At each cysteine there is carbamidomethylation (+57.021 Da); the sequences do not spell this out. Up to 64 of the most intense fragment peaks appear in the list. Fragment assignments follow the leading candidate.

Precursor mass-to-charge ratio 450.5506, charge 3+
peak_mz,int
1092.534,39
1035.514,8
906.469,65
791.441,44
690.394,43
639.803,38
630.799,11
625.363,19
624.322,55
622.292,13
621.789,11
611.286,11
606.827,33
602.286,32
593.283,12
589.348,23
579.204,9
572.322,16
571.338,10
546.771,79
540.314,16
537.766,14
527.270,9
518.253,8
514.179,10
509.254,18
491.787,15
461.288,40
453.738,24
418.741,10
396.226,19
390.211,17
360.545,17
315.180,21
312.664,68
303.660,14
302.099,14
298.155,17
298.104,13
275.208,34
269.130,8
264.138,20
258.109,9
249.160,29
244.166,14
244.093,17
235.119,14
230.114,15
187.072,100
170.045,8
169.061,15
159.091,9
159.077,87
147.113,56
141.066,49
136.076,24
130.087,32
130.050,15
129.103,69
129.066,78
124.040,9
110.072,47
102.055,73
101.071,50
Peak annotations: 147.113 y1 +K | 275.208 y2 +K | 461.288 y3 +W | 589.348 y4 +Q | 690.394 y5 +T | 791.441 y6 +T | 396.226 y6^2 | 906.469 y7 +D | 453.738 y7^2 | 1035.514 y8 +E | 1092.534 y9 +G | 546.771 y9^2 | 611.286 y10^2 +E | 639.803 y11^2 +G | 129.066 b2 +AG | 258.109 b3 +E | 129.103 y1-H2O | 130.087 y1-NH3 | 571.338 y4-H2O | 572.322 y4-NH3 | 509.254 y8-H2O^2 | 537.766 y9-H2O^2 | 602.286 y10-H2O^2 | 630.799 y11-H2O^2 | 101.071 a2 | 230.114 a3 | 159.077 internal GE-CO | 169.061 internal GE-H2O | 187.072 internal GE | 244.093 internal GEG | 302.099 internal GED | 315.180 internal WK | 102.055 imm. E | 159.091 imm. W
Peptide matches:
#1 AGEGEDTTQWKK (99%)
Formula: C57H88N16O22
Calculated mass: 1348.6259 Da
Matched intensity: 67%
Cleavages seen: 11 of 11
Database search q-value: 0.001
Organism: Drosophila melanogaster
Measured neutral mass: 1348.630 Da
Order not fixed by the main ion series: none

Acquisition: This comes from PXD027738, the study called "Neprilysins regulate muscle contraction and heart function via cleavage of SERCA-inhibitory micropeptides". Species sampled: Drosophila melanogaster. Sample details: material: third instar larvae; genotype: mef2-Gal4 > UAS-Nep4A::roGFP (muscle overexpression of GFP-tagged Nep4); treatment: bait: Nep4A::roGFP; extract: anti-GFP pull-down, on-bead tryptic digest. Digestion of the proteins employed trypsin. MS instrument: Q Exactive.